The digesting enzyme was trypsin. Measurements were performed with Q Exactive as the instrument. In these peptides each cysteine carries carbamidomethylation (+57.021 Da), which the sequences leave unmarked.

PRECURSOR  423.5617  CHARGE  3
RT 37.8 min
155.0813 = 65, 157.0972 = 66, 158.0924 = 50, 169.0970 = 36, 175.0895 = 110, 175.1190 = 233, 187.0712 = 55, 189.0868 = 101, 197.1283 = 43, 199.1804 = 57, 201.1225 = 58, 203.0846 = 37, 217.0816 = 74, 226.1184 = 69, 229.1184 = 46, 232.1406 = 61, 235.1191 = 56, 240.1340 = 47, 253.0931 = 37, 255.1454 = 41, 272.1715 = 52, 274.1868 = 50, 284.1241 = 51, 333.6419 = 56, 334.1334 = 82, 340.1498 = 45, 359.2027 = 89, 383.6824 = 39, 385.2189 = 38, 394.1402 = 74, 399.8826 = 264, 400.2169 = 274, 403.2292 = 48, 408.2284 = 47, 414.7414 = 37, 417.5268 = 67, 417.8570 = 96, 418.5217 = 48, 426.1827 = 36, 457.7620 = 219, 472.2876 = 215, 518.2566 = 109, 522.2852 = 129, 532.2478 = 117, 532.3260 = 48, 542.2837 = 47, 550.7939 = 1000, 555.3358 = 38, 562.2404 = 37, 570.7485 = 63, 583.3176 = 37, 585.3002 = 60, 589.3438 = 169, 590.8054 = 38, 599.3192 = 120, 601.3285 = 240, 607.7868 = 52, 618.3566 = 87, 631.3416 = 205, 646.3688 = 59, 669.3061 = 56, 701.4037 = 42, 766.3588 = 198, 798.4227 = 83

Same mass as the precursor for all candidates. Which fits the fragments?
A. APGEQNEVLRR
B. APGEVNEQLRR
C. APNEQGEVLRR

APGEVNEQLRR, labeled B. b and y ions matched to peaks: 7 for A, 9 for B and 4 for C.

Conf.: almost certain
Peak annotations:
158.0924 y1-NH3
169.0970 b2
175.1190 y1
226.1184 b3
284.1241 int PGE
399.8826 y10^3+
400.2169 y10^3+ iso1
408.2284 y6^2+
457.7620 y7^2+
522.2852 y8^2+
542.2837 y9-NH3^2+
550.7939 y9^2+
555.3358 y4-NH3
590.8054 y10-NH3^2+
599.3192 y10^2+
701.4037 y5
798.4227 y6-NH3